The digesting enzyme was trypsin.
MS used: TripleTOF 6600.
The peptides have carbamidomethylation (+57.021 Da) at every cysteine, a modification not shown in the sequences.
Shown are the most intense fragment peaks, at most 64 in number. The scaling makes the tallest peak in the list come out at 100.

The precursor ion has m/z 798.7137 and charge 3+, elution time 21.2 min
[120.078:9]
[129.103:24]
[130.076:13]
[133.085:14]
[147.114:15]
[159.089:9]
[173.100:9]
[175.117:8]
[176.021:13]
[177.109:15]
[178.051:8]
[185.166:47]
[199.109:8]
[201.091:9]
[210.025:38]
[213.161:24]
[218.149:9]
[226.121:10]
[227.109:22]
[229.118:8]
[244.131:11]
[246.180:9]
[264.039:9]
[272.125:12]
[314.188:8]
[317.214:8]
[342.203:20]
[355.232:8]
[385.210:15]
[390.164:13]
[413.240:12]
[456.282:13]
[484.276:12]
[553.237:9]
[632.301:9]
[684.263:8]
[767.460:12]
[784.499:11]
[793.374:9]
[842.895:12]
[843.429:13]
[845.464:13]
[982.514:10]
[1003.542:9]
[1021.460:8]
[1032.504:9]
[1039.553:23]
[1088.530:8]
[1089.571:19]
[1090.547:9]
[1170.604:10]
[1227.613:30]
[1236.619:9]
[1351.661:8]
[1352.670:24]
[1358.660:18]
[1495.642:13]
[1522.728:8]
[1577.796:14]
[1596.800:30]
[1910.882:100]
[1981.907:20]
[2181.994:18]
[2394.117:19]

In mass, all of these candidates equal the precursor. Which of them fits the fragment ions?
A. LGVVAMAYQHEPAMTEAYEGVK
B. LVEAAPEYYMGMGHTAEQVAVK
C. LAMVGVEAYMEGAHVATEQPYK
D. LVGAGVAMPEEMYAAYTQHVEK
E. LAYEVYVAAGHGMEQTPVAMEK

B
How many b and y ions match? 2 for A, 17 for B, 1 for C, 3 for D and 2 for E.

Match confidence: 90%
Explained peaks:
| m/z | ion |
|---|---|
| 129.103 | y1-H2O |
| 147.114 | y1 |
| 185.166 | a2 |
| 213.161 | b2 |
| 229.118 | internal VE |
| 246.180 | y2 |
| 272.125 | internal EAA |
| 317.214 | y3 |
| 342.203 | b3 |
| 390.164 | internal PEY |
| 413.240 | b4 |
| 456.282 | a5 |
| 484.276 | b5 |
| 842.895 | y15(2+) |
| 845.464 | y8 |
| 982.514 | y9 |
| 1039.553 | y10 |
| 1170.604 | y11 |
| 1227.613 | y12 |
| 1358.660 | y13 |
| 1910.882 | y17 |
| 1981.907 | y18 |
| 2181.994 | y20 |